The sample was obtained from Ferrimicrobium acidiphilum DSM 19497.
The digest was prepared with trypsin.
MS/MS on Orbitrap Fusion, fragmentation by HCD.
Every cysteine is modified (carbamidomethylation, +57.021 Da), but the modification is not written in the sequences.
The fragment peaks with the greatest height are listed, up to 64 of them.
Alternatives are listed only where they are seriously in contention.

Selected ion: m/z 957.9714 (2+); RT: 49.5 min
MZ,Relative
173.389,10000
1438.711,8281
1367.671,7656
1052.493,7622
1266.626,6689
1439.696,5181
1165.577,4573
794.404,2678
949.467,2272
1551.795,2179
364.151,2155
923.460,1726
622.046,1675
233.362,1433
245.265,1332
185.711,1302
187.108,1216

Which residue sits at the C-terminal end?
R, that is, arginine.

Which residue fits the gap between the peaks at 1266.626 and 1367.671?
Subtraction gives 101.045, which matches the residue mass of threonine (T) (101.048).

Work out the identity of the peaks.
794.404 is y6, 1052.493 is y8, 1165.577 is y9, 1266.626 is y10, 1367.671 is y11, 1438.711 is y12, 1551.795 is y13, 364.151 is b3, 949.467 is precursor-NH3²⁺

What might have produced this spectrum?
FSEIATTIEETFEEIR
Reliability: 99%

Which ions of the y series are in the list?
y6, y8, y9, y10, y11, y12 and y13.

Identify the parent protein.
Molybdopterin synthase catalytic subunit 1 (moaE1, A0A0D8FUN6), residues 76 to 91.

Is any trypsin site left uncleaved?
Missed cleavages: none.

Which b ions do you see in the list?
b3.